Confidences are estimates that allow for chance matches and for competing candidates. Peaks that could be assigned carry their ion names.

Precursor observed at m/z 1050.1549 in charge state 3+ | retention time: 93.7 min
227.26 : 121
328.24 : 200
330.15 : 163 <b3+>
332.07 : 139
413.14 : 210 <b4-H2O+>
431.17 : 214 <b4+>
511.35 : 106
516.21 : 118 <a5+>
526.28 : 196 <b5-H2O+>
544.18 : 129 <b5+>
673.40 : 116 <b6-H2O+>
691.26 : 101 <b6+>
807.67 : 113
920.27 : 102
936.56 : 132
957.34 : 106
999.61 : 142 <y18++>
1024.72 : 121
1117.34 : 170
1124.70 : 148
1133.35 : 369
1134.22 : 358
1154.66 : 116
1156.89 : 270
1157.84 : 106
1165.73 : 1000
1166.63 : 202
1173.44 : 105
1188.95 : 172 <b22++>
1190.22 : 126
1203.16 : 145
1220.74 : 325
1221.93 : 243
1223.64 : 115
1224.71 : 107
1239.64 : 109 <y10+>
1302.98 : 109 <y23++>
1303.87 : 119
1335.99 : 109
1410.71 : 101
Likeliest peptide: CPETLFQPSFIGMESAGIHETTYNSIM[+15.9949]K picked at isotope +1
P(correct): 50%
Lower-ranked matches: CPETLFQPSFIGMESAGIHETTYN[+0.9840]SIM[+15.9949]K (confidence 15%); CPETLFQPSFIGM[+15.9949]ESAGIHETTYN[+0.9840]SIMK (confidence 10%)

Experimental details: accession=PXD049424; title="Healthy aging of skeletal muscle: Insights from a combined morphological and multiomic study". The specimen is from Homo sapiens. Protease: trypsin. For these measurements the instrument was Orbitrap Fusion Lumos and fragmentation was done by HCD. The fragment scans are low resolution (about ±0.5 m/z).